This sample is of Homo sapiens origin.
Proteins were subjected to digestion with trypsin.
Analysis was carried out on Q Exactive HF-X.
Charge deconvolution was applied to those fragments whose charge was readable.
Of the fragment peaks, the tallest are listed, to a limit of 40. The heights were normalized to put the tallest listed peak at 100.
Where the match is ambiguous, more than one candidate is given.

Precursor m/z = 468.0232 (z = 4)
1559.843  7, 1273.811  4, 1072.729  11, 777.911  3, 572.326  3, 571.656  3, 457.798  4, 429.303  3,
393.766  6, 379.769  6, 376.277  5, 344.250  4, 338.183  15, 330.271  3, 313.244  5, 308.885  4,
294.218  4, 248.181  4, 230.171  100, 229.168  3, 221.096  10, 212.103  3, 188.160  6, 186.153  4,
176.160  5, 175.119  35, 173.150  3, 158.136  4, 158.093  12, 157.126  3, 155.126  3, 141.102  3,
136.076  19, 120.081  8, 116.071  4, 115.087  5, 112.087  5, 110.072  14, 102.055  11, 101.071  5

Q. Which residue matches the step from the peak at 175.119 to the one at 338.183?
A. gap=163.064; residue=tyrosine (Y); residue mass=163.063

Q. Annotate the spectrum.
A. 175.119 [y_1 +R] | 338.183 [y_2 +Y] | 294.218 [b_1^2+ +(+229.16)-K(+229.16)] | 1273.811 [b_5] | 158.093 [y_1-NH3] | 102.055 [Imm-E] | 112.087 [Imm-R-NH3] | 136.076 [Imm-Y] | 230.171 [whole tag]

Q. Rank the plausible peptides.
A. (+229.16)-K(+229.16)K(+229.16)EAEEEYR
Match confidence: very strong, 98%

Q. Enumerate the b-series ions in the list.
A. b1 and b5.

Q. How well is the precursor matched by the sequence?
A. The computed m/z is 468.0226; the error is therefore +1.3 ppm.

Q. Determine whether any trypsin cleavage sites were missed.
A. 2 missed: after K1 and K2.

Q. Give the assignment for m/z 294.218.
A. The signal at m/z 294.218 corresponds to b_1^2+, namely the first residue (K), charge 2+.